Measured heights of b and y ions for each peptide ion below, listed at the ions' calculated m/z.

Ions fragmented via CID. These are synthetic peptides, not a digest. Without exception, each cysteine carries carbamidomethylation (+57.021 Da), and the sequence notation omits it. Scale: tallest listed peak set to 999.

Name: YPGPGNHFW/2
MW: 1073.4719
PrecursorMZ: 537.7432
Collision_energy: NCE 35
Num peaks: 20
205.097 210 y1
261.123 140 b2
318.145 60 b3
352.166 430 y2
362.164 180 b7(2+)
379.174 80 y6(2+)
407.685 480 y7(2+)
415.198 20 b4
435.698 679 b8(2+)
456.212 999 y8(2+)
472.219 20 b5
489.224 60 y3
586.262 20 b6
603.267 10 y4
660.289 70 y5
723.321 779 b7
757.342 170 y6
814.363 420 y7
870.389 340 b8
911.416 60 y8

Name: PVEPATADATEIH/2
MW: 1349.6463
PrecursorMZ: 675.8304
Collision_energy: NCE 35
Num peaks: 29
197.128 90 b2
269.161 370 y2
326.171 569 b3
343.161 40 y6(2+)
378.680 110 y7(2+)
398.203 460 y3
423.224 40 b4
429.204 150 y8(2+)
464.722 80 y9(2+)
494.261 160 b5
499.251 280 y4
513.249 70 y10(2+)
570.288 859 y5
577.770 120 y11(2+)
595.309 300 b6
627.304 170 y12(2+)
666.346 999 b7
685.315 390 y6
756.352 360 y7
781.373 769 b8
852.410 190 b9
857.400 400 y8
928.437 90 y9
953.457 170 b10
1025.490 30 y10
1082.500 609 b11
1154.532 10 y11
1195.584 939 b12
1253.601 10 y12

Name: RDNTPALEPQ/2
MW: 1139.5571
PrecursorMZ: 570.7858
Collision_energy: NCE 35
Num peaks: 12
244.129 659 y2
373.172 120 y3
449.225 10 b8(2+)
486.256 30 y4
487.226 100 b4
497.751 110 b9(2+)
557.293 10 y5
654.346 90 y6
655.316 70 b6
768.400 310 b7
897.442 999 b8
994.495 50 b9

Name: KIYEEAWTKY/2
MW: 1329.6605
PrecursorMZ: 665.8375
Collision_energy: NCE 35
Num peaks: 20
242.186 60 b2
310.176 170 y2
399.195 10 y6(2+)
405.250 40 b3
411.224 150 y3
511.253 20 b8(2+)
534.292 90 b4
545.248 20 y8(2+)
575.301 50 b9(2+)
597.303 140 y4
601.790 20 y9(2+)
668.340 10 y5
734.372 180 b6
797.383 170 y6
920.451 529 b7
926.425 130 y7
1021.499 999 b8
1089.489 649 y8
1149.594 140 b9
1202.573 400 y9

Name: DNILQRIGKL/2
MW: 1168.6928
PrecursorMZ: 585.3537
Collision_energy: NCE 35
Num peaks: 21
230.077 539 b2
260.197 70 y2
317.218 130 y3
343.161 460 b3
357.735 30 y6(2+)
370.706 20 b6(2+)
414.277 140 y7(2+)
427.248 20 b7(2+)
430.302 150 y4
455.759 260 b8(2+)
456.245 200 b4
470.819 260 y8(2+)
519.806 230 b9(2+)
527.840 989 y9(2+)
714.462 739 y6
740.405 320 b6
827.546 999 y7
853.489 529 b7
910.510 320 b8
940.630 90 y8
1038.605 40 b9

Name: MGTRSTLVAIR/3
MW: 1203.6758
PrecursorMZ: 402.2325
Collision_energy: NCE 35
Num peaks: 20
175.119 30 y1
189.069 20 b2
229.658 120 y4(2+)
286.200 30 y5(2+)
288.203 90 y2
317.652 20 b6(2+)
336.724 80 y6(2+)
359.240 440 y3
374.195 130 b7(2+)
380.240 60 y7(2+)
423.729 90 b8(2+)
446.218 10 b4
458.309 380 y4
459.247 100 b9(2+)
508.814 80 y9(2+)
515.789 20 b10(2+)
537.325 999 y10(2+)
571.393 40 y5
634.298 40 b6
747.382 100 b7

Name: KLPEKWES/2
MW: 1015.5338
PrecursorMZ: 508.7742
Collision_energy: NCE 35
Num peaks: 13
242.186 150 b2
388.185 120 y6(2+)
391.732 20 b6(2+)
421.172 30 y3
444.727 60 y7(2+)
456.253 190 b7(2+)
468.282 30 b4
549.267 30 y4
596.377 30 b5
678.309 10 y5
775.362 999 y6
782.456 20 b6
888.446 190 y7

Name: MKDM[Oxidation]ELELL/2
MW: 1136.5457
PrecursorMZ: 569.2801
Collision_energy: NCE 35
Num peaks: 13
245.186 210 y2
260.143 50 b2
374.229 70 y3
447.191 90 b7(2+)
487.313 60 y4
503.760 999 y8(2+)
522.205 50 b4
616.355 30 y5
651.248 70 b5
764.332 220 b6
878.418 160 y7
893.374 589 b7
1006.513 390 y8

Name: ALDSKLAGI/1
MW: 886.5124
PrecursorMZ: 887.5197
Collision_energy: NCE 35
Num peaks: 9
300.155 10 b3
387.187 80 b4
501.340 30 y5
515.282 210 b5
588.372 210 y6
628.366 490 b6
699.404 999 b7
703.398 60 y7
756.425 360 b8

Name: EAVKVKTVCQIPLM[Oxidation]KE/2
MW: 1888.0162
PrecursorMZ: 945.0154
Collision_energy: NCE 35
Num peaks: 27
276.155 48 y2
423.191 95 y3
428.250 24 b4
527.319 119 b5
633.328 833 y5
655.414 71 b6
731.394 48 y12(2+)
733.924 48 b13(2+)
746.412 95 y6
756.461 24 b7
795.441 119 y13(2+)
807.441 95 b14(2+)
844.976 71 y14(2+)
855.530 143 b8
871.489 595 b15(2+)
874.470 71 y7
880.494 214 y15(2+)
1015.560 48 b9
1034.501 190 y8
1133.569 71 y9
1143.619 95 b10
1234.617 238 y10
1256.703 999 b11
1362.712 166 y11
1461.780 95 y12
1466.840 48 b13
1613.875 48 b14

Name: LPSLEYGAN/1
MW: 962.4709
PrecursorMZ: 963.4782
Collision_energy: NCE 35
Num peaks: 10
298.176 20 b3
424.183 40 y4
540.303 160 b5
553.225 30 y5
666.309 999 y6
703.366 180 b6
753.341 20 y7
760.388 80 b7
831.425 340 b8
850.394 60 y8

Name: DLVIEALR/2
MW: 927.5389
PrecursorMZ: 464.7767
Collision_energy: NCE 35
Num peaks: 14
175.119 20 y1
229.118 430 b2
288.203 50 y2
301.187 10 y5(2+)
328.187 529 b3
350.721 90 y6(2+)
359.240 80 y3
441.271 150 b4
488.283 270 y4
570.313 50 b5
601.367 999 y5
641.350 40 b6
700.435 519 y6
754.435 40 b7

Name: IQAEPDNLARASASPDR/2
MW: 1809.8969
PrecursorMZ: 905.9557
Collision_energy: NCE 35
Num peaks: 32
313.187 20 b3
387.199 40 y3
430.223 10 y8(2+)
442.230 50 b4
465.741 10 y9(2+)
474.231 40 y4
522.283 30 y10(2+)
539.282 10 b5
545.268 30 y5
554.791 10 b10(2+)
579.305 659 y11(2+)
632.300 70 y6
636.818 20 y12(2+)
654.309 50 b6
685.345 999 y13(2+)
703.337 130 y7
712.860 20 b14(2+)
749.866 20 y14(2+)
761.386 20 b15(2+)
768.352 20 b7
785.384 90 y15(2+)
849.414 40 y16(2+)
859.438 50 y8
881.436 20 b8
1108.575 60 b10
1157.602 70 y11
1179.612 20 b11
1266.644 40 b12
1337.681 60 b13
1424.713 40 b14
1521.766 10 b15
1636.792 330 b16

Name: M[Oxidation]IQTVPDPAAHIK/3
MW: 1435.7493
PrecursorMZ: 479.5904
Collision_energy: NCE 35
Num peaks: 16
261.127 50 b2
318.695 500 y6(2+)
376.208 120 y7(2+)
389.185 50 b3
397.256 10 y3
424.735 999 y8(2+)
468.293 50 y4
490.233 80 b4
524.793 80 y10(2+)
539.330 40 y5
589.301 460 b5
636.383 260 y6
645.364 20 y12(2+)
751.410 40 y7
801.381 50 b7
848.462 180 y8